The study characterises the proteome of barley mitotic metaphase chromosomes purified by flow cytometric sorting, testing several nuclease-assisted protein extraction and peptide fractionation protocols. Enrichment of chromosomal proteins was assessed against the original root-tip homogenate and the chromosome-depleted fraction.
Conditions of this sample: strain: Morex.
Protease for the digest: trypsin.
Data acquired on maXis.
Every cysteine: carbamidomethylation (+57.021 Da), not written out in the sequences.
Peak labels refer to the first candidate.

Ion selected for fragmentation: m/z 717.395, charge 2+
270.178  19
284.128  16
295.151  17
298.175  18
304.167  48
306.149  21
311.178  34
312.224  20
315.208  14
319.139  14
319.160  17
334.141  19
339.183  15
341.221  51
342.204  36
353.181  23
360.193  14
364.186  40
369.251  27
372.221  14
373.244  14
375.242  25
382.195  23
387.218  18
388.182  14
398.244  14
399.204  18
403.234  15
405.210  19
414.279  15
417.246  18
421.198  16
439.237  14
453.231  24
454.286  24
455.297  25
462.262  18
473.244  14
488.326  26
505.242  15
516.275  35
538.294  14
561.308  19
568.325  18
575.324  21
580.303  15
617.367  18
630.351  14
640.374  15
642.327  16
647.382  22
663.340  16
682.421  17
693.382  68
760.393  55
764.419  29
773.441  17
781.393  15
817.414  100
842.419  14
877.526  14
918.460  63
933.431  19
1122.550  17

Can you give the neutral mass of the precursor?
(m/z − 1.00728) × 2 = 1432.775 Da.

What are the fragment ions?
516.28	y4
663.34	y5
760.39	y6
817.41	y7
918.46	y8
1122.55	y10
312.22	b3
369.25	b4
617.37	b6
295.15	y2-NH3
304.17	internal VGF
306.15	internal GFT

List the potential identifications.
VLVGFTGPFGFHR
Match probability: 0.99

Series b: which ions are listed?
b3, b4 and b6.

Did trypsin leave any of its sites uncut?
No, none.

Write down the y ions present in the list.
y4, y5, y6, y7, y8 and y10.